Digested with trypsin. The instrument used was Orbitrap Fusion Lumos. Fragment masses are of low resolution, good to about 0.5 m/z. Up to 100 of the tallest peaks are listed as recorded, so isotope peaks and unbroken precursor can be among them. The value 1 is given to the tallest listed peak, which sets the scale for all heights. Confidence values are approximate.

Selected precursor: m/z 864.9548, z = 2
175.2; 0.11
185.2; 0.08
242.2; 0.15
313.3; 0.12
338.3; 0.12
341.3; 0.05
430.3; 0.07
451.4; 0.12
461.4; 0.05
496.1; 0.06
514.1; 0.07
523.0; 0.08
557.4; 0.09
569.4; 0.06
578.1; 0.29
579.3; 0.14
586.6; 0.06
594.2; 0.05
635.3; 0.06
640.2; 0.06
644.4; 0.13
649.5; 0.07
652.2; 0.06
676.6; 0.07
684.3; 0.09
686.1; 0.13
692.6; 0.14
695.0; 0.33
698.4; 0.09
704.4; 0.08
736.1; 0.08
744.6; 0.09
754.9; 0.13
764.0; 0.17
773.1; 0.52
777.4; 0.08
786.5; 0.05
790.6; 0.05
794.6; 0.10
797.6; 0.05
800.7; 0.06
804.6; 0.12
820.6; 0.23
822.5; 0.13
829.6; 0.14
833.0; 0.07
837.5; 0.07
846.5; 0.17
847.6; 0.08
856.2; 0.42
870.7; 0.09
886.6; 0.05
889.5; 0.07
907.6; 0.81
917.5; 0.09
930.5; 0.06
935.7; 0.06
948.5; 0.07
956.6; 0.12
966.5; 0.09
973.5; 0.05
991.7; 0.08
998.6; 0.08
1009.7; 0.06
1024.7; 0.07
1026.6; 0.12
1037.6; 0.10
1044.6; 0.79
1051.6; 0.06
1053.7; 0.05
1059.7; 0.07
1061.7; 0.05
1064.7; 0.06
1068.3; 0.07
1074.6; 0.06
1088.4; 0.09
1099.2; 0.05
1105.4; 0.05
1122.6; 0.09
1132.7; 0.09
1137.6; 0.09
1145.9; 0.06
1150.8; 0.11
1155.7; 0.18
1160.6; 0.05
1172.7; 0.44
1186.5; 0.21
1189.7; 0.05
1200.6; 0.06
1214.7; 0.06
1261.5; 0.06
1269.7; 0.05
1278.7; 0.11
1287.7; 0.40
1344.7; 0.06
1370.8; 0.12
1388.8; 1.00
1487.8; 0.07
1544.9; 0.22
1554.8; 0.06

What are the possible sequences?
{"ALGVTDQHSQLQLYR": "99%"}

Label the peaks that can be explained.
175.2 y1+; 338.3 y2+; 451.4 y3+; 692.6 y5+; 820.6 y6+; 907.6 y7+; 1044.6 y8+; 523.0 y8++; 1172.7 y9+; 1287.7 y10+; 644.4 y10++; 1388.8 y11+; 695.0 y11++; 1487.8 y12+; 744.6 y12++; 1544.9 y13+; 773.1 y13++; 829.6 y14++; 185.2 b2+; 242.2 b3+; 341.3 b4+; 557.4 b6+; 822.5 b8+; 1037.6 b10+; 1150.8 b11+; 1278.7 b12+; 1554.8 b14+; 889.5 y7-H2O+; 1026.6 y8-H2O+; 1155.7 y9-NH3+; 1269.7 y10-H2O+; 1370.8 y11-H2O+; 764.0 y13-H2O++; 804.6 b8-H2O+; 1132.7 b11-H2O+; 313.3 a4+; 1122.6 a11+; 856.2 prec-H2O++

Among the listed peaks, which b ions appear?
b2, b3, b4, b6, b8, b10, b11, b12 and b14.

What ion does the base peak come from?
The signal at m/z 1388.8 corresponds to y11+, namely the last 11 residues (TDQHSQLQLYR), charge 1+.